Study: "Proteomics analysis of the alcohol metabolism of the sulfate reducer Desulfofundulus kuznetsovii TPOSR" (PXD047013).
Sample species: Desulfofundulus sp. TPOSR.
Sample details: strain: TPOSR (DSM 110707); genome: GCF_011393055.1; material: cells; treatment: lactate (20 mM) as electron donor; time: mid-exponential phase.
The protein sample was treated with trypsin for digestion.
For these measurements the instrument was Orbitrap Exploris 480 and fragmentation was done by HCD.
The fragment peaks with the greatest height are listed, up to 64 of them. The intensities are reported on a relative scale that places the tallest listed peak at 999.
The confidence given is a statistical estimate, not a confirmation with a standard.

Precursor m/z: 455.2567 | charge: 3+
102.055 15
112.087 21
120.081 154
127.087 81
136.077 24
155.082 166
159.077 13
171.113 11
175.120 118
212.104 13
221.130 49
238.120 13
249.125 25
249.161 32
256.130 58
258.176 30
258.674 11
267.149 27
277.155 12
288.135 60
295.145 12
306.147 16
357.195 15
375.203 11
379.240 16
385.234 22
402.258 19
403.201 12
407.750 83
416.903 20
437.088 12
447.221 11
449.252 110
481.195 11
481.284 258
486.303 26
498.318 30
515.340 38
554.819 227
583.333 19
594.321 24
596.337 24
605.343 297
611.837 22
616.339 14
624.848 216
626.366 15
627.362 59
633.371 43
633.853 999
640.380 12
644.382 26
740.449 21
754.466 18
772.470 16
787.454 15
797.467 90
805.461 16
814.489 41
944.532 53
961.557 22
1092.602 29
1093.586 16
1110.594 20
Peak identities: 175.12 = y1; 402.26 = y3; 515.34 = y4; 258.18 = y4^2; 644.38 = y5; 379.24 = y6^2; 814.49 = y7; 407.75 = y7^2; 961.56 = y8; 481.28 = y8^2; 554.82 = y9^2; 605.34 = y10^2; 633.85 = y11^2; 155.08 = b2; 256.13 = b3; 403.20 = b4; 385.23 = y3-NH3; 498.32 = y4-NH3; 627.36 = y5-NH3; 740.45 = y6-NH3; 797.47 = y7-NH3; 944.53 = y8-NH3; 596.34 = y10-H2O^2; 624.85 = y11-H2O^2; 238.12 = b3-H2O; 127.09 = a2; 375.20 = a4; 449.25 = precursor-H2O^3; 159.08 = GT internal; 171.11 = GL internal; 221.13 = TF-CO internal; 249.13 = TF internal; 267.15 = FF-CO internal; 288.14 = GTF-H2O internal; 295.15 = FF internal; 306.15 = GTF internal; 102.06 = Imm-E; 112.09 = Imm-R-NH3; 120.08 = Imm-F
Possible peptides:
1. PGTFFGLEIARR: confident
Modified residues: none; Molecular formula: C63H98N18O16; Precursor mass error: +5.5 ppm; Intensity explained: 88%; Bond coverage: 10 of 11; From protein: Flagellar hook-associated protein 1 (flgK, A0A1M6K404); Precursor neutral mass: 1362.748 Da